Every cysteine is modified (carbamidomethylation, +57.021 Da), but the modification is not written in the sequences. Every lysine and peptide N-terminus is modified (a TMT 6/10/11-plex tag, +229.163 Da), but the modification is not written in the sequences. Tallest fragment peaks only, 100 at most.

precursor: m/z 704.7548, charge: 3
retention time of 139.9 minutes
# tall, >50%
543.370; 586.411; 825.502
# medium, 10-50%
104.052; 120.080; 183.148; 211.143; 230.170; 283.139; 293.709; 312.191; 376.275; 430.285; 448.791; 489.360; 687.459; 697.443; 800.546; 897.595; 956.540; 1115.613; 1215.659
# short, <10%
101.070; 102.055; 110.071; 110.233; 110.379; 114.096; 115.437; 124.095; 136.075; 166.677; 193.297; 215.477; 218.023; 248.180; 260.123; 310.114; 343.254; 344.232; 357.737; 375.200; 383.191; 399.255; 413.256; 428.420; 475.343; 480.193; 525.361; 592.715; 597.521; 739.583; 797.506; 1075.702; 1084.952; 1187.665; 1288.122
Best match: ISLPGQMTGTPITPLK
Confidence: 99%
Close rivals: -
Formula: C90[13C]8H168N20[15N]2O26S | Monoisotopic mass: 2111.2430 Da | Matched intensity: 76% | Protein: PDZ GRASP-type domain-containing protein (GORASP2, A0ABI7YVC2)
Annotated peaks: 101.070 = imm. Q, 104.052 = imm. M, 183.148 = internal-LP-CO, 211.143 = internal-LP, 230.170 = cleaved tag, 260.123 = internal-TGT, 283.139 = internal-PGQ, 293.709 = y3^2+, 312.191 = internal-TPI, 343.254 = b1, 344.232 = y4^2+, 376.275 = y1, 430.285 = b2, 489.360 = y2, 525.361 = b3-H2O, 543.370 = b3, 586.411 = y3, 687.459 = y4, 697.443 = b5, 797.506 = a6, 800.546 = y5, 825.502 = b6, 897.595 = y6, 956.540 = b7, 1187.665 = a10, 1215.659 = b10

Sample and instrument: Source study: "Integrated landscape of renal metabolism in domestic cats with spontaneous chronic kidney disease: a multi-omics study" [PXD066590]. Sample species: Felis catus. Sample conditions: material: kidney cortex. Cleavage enzyme: trypsin. The peptides were measured on Orbitrap Fusion Lumos.